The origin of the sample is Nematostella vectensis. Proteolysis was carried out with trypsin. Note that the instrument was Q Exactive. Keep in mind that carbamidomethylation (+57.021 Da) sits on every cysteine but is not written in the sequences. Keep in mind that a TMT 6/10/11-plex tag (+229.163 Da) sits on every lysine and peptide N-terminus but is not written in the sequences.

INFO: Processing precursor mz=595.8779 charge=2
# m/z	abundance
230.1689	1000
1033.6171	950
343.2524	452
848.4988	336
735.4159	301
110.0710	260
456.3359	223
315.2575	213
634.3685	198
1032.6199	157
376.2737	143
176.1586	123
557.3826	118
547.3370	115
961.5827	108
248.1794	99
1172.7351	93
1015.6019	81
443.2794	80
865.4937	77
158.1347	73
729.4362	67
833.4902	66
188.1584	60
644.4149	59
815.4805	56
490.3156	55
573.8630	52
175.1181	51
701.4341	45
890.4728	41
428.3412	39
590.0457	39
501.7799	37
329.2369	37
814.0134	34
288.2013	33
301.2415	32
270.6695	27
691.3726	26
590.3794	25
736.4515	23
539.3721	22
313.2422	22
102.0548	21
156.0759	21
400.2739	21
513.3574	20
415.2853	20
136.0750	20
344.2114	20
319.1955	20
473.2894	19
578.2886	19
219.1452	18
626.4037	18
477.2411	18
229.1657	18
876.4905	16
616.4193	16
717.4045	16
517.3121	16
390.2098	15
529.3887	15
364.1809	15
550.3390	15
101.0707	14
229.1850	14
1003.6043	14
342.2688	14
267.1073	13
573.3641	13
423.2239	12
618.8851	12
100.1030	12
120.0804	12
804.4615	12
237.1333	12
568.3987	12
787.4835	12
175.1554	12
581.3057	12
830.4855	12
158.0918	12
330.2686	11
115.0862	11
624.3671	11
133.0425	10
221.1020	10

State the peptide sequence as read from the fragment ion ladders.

Precursor m/z = 595.8779, charge = 2+, neutral mass = 1189.741 Da.

Stepping through the y ions from the C-terminus, beginning from water plus a proton (19.018):
y1 376.2737: +357.2559 = K(+229.16)
y2 490.3156: +114.0419 = N
y3 547.3370: +57.0214 = G
y4 634.3685: +87.0315 = S
y5 735.4159: +101.0474 = T
y6 848.4988: +113.0829 = L/I
Subtract the last y ion from the whole peptide (MH+): 342.25 = L/I with the terminal +229.16

The b-ion series, read from the N-terminus, with a start of 1.007 (one proton):
b1 343.2524: +342.2451 = L/I with the terminal +229.16
b2 456.3359: +113.0835 = L/I
b3 557.3826: +101.0467 = T
b4 644.4149: +87.0323 = S
b5 701.4341: +57.0192 = G
b6 815.4805: +114.0464 = N
Last b -> MH+ - H2O (whole peptide): 357.26 = K(+229.16)

The matched peptide reads LLTSGNK and has a calculated mass of 1189.744 Da. The masses do not tell L from I, so that choice is not read from the ladders.

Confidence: 99%
Ions assigned:
* 230.17 = cleaved tag
* 315.26 = a1
* 343.25 = b1
* 376.27 = y1
* 428.34 = a2
* 456.34 = b2
* 473.29 = y2-NH3
* 490.32 = y2
* 529.39 = a3
* 539.37 = b3-H2O
* 547.34 = y3
* 557.38 = b3
* 616.42 = a4
* 626.40 = b4-H2O
* 634.37 = y4
* 644.41 = b4
* 701.43 = b5
* 717.40 = y5-H2O
* 735.42 = y5
* 787.48 = a6
* 815.48 = b6
* 830.49 = y6-H2O
* 848.50 = y6